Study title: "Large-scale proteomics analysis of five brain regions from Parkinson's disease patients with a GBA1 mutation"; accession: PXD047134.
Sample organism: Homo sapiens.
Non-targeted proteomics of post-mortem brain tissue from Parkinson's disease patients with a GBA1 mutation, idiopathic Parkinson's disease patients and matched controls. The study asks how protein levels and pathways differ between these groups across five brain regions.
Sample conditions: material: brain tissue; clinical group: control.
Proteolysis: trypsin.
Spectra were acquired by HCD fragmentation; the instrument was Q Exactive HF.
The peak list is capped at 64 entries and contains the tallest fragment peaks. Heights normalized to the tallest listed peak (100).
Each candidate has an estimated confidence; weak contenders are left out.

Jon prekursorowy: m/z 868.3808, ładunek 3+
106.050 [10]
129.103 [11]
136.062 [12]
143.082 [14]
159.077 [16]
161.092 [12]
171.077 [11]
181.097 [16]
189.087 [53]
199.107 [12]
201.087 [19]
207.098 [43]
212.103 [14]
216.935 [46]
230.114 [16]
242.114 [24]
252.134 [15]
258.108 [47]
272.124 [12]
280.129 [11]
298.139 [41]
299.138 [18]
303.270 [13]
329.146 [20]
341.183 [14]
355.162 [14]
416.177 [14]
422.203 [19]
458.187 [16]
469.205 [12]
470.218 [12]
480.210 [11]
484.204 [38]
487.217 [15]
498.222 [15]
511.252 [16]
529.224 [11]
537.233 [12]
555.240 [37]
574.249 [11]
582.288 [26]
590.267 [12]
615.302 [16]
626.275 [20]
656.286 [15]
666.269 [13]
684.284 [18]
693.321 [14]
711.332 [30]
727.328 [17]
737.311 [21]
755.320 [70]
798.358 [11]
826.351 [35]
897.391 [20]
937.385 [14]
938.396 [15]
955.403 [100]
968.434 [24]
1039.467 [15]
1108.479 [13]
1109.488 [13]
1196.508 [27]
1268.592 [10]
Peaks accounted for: 106.050: y1, 207.098: y2, 938.396: y11, 201.087: b2, 298.139: b3, 498.222: b5, 555.240: b6, 684.284: b7, 755.320: b8, 826.351: b9, 955.403: b10, 1109.488: b12, 1196.508: b13, 189.087: y2-H2O, 280.129: b3-H2O, 480.210: b5-H2O, 537.233: b6-H2O, 666.269: b7-H2O, 737.311: b8-H2O, 937.385: b10-H2O, 656.286: a7, 727.328: a8, 798.358: a9, 143.082: int AA, 159.077: int AS, 181.097: int PT-H2O, 199.107: int PT, 212.103: int AAS-H2O, 230.114: int AAS, 242.114: int PGS, 258.108: int AEG, 272.124: int EAA, 329.146: int GEAA, 341.183: int PTAA, 355.162: int PAEG, 484.204: int PAEGE, 511.252: int PGSPTA
Suggested sequence: EAPAEGEAAEPGSPTAAEGEAASAASSTS (highly likely, 90%)
Chemical formula: C104H163N29O49
Calculated monoisotopic mass: 2602.1154 Da
Bond coverage: 13 of 28
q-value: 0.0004
Protein: Myristoylated alanine-rich C-kinase substrate (MARCKS, P29966)
Position in protein: 106-134
Taxon: Homo sapiens
Precursor neutral mass: 2602.121 Da
Cleavage: one end was not made by the enzyme